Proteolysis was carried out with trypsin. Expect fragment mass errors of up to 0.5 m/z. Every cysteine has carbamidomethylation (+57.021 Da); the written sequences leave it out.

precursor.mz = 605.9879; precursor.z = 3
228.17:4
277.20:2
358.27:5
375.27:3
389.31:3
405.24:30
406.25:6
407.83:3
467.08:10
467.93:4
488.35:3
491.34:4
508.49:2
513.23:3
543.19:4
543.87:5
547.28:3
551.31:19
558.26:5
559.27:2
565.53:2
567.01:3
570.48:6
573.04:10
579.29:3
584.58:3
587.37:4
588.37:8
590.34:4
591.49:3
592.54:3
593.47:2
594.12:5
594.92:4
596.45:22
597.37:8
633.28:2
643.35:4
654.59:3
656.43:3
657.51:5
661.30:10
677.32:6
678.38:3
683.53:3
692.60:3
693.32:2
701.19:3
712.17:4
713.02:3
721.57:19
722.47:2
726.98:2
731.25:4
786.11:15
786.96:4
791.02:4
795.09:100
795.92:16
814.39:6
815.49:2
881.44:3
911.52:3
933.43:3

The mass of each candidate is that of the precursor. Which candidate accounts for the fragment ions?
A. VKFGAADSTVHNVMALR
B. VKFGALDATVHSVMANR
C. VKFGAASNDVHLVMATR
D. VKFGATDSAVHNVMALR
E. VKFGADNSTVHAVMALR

It is B, VKFGALDATVHSVMANR. Matched b and y fragment ions: 7 for A, 14 for B, 7 for C, 7 for D and 7 for E.

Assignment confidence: almost certain, 99%
Marked peaks: 228.17 is b2; 375.27 is b3; 491.34 is y4; 573.04 is y16³⁺; 588.37 is a6; 590.34 is y5; 677.32 is y6; 678.38 is y6+i; 721.57 is y14²⁺; 786.11 is y15-H2O²⁺; 795.09 is y15²⁺; 814.39 is y7; 815.49 is y7+i